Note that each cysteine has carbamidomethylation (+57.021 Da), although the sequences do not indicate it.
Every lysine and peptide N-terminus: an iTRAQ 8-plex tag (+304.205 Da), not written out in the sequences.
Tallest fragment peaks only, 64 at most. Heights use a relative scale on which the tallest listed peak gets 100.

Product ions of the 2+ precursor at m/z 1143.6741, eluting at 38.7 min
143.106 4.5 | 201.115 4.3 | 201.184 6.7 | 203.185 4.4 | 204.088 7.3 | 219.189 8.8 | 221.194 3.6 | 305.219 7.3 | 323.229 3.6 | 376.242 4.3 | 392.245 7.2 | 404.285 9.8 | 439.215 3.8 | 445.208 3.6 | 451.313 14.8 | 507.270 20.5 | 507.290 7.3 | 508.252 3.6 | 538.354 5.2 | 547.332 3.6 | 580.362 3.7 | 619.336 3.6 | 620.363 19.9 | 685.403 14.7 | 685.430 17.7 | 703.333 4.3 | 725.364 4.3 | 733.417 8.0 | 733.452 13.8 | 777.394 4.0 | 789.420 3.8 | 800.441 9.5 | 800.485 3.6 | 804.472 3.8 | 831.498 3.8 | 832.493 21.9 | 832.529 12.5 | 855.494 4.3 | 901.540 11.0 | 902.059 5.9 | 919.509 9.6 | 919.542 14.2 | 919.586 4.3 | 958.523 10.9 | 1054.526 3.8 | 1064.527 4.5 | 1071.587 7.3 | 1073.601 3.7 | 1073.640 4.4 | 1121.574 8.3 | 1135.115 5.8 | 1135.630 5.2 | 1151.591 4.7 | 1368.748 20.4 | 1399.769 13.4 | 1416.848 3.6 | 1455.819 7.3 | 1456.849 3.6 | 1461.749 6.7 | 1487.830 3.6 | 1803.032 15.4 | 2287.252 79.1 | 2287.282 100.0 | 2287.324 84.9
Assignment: SDIIVSPSILSANFSK (0.99)
Precursor error: +10.7 ppm
Explained intensity: 20%
Bond coverage: 10 of 15
Order not shown by the fragments: P7-S11, A12-N13
Assignments: 392.245: b1; 451.313: y1; 507.270: b2; 538.354: y2; 620.363: b3; 685.430: y3; 733.452: b4; 832.493: b5; 901.540: b6-H2O; 919.542: b6; 1416.848: b11

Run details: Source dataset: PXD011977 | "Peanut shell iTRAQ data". Sample from Arachis hypogaea. Experimental condition: run type: fraction series; material: shell; extract: high-pH reversed-phase peptide fraction; itraq channels: mixed treatment conditions. Enzyme used for proteolysis: trypsin. The data come from TripleTOF 5600.